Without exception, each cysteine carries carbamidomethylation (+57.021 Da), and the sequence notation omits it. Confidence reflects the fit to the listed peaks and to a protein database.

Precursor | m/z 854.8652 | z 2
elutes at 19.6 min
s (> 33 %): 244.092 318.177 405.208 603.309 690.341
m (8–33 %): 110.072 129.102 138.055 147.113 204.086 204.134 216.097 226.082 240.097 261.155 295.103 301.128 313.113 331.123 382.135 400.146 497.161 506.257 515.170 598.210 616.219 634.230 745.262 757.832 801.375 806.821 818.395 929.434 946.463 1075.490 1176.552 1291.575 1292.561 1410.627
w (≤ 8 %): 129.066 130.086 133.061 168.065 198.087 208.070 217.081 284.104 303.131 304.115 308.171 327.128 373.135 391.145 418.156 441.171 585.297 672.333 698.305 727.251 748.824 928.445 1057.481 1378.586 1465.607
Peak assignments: 147.113 (y1 +K), 204.134 (y2 +G), 261.155 (y3 +G), 318.177 (y4 +G), 405.208 (y5 +S), 506.257 (y6 +T), 603.309 (y7 +P), 690.341 (y8 +S), 818.395 (y9 +Q), 946.463 (y10 +Q), 1075.490 (y11 +E), 1176.552 (y12 +T), 1291.575 (y13 +D), 244.092 (b2 +(fo)-SQ), 331.123 (b3 +S), 418.156 (b4 +S), 634.230 (b6 +DT), 129.102 (y1-H2O), 130.086 (y1-NH3), 585.297 (y7-H2O), 672.333 (y8-H2O), 801.375 (y9-NH3), 928.445 (y10-H2O), 929.434 (y10-NH3), 1057.481 (y11-H2O), 226.082 (b2-H2O), 313.113 (b3-H2O), 400.146 (b4-H2O), 515.170 (b5-H2O), 616.219 (b6-H2O), 745.262 (b7-H2O), 216.097 (a2), 303.131 (a3), 217.081 (internal-DT), 304.115 (internal-SDT), 391.145 (internal-SSDT)
Assignment: (fo)-SQSSDTEQQSPTSGGGK - 0.90
Molecular formula: C65H105N21O33
Intensity explained: 76%
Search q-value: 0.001
Source protein: Eukaryotic translation initiation factor 4B (EIF4B, P23588)
Position in protein: 495-511
Species: Homo sapiens
Precursor neutral mass: 1707.716 Da
Residues the ladder does not order: S1-Q2

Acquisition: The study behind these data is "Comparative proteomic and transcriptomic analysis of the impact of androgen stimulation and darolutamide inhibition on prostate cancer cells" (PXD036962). Sample species: Homo sapiens. Sample conditions: strain: VCaP; material: prostate cancer cell line. Digest: trypsin. Data were collected with HCD fragmentation on Q Exactive Plus.